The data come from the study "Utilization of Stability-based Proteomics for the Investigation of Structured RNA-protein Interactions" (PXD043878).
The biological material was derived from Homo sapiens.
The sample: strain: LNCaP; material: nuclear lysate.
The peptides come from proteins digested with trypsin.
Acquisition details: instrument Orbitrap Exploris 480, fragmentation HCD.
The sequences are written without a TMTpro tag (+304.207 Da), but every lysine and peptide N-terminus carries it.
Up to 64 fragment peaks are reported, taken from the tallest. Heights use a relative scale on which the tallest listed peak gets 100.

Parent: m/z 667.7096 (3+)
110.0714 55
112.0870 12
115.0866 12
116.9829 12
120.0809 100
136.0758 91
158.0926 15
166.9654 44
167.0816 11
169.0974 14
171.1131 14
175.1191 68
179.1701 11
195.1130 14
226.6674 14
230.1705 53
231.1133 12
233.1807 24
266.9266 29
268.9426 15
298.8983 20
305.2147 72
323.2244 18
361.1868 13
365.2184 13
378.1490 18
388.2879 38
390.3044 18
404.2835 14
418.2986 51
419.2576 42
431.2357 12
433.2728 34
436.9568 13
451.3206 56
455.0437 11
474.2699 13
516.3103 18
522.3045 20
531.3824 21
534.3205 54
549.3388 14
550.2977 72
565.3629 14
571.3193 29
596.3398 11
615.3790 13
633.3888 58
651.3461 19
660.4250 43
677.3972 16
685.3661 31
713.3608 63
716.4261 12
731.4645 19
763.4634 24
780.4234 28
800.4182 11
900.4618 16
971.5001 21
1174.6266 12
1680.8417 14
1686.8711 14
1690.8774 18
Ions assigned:
175.12 y1
418.30 b1
549.34 b2
677.40 b3
158.09 y1-NH3
390.30 a1
112.09 immonium R-NH3
305.21 whole tag
Assignment: LMQLMESEQKR
Confidence: probable, 90%
Modified residues: only the fixed ones; Calculated mass: 2000.1044 Da; Error: +1.3 ppm; Share of listed intensity explained: 15%; Protein match: Kinectin (KTN1, Q86UP2); Location: 550-560; Protein's organism: Homo sapiens